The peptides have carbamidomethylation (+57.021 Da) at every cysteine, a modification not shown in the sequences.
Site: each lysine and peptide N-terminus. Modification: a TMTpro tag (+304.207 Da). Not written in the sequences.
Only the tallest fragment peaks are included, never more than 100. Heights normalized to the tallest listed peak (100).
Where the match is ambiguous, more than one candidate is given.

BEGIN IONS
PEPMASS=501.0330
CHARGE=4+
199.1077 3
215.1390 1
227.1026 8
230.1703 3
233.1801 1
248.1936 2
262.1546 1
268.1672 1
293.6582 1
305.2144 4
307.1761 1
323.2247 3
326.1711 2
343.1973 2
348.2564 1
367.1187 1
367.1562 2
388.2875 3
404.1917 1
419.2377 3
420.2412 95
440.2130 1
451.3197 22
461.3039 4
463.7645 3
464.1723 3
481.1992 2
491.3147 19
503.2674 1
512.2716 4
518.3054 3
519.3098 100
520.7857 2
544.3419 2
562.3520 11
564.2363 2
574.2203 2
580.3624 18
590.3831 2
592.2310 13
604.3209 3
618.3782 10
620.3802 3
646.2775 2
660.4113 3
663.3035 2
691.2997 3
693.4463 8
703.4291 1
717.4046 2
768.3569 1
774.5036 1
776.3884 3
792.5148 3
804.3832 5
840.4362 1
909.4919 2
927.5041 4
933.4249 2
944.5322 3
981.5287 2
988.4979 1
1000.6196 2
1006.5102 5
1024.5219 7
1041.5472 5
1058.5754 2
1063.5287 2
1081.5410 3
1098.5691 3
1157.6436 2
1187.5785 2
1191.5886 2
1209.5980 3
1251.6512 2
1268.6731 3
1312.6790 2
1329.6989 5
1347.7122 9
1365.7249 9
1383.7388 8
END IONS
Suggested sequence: no peptide assigned

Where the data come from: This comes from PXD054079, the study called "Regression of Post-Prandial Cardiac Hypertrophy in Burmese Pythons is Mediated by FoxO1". Biological source: Python bivittatus. Conditions of this sample: material: heart ventricle tissue; mixed: pooled feeding timepoints (TMT multiplex). Proteolytic enzyme: trypsin. Analysis was carried out on Q Exactive HF-X. Processing: isotope clusters collapsed and converted to charge 1; other peaks left as measured.